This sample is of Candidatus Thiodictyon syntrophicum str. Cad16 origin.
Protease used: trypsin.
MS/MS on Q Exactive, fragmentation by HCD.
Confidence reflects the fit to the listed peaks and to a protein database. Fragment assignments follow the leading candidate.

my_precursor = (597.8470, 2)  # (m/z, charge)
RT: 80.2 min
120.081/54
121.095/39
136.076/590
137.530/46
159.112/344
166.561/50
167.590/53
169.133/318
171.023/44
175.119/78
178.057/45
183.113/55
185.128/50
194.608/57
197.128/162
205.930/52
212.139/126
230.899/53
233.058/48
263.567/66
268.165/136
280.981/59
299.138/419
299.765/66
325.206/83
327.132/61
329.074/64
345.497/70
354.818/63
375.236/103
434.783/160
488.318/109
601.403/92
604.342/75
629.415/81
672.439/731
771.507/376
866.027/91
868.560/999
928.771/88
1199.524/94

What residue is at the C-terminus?
R, arginine.

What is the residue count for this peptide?
10 residues in total.

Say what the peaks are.
175.12 y1 +R | 375.24 y3 +SL | 488.32 y4 +L | 601.40 y5 +L | 672.44 y6 +A | 771.51 y7 +V | 868.56 y8 +P | 434.78 y8++ | 327.13 b2 +YY | 299.14 a2 | 169.13 PV-CO internal | 185.13 AL internal | 197.13 PV internal | 268.17 PVA internal | 136.08 imm(Y)

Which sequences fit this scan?
YYPVALLSLR - secure, 99%

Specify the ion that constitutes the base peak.
The ion observed at m/z 868.560 is y8. It represents the last 8 residues (PVALLSLR), charge 1+.

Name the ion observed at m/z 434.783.
m/z 434.783, ion y8++, the last 8 residues (PVALLSLR), charge 2+.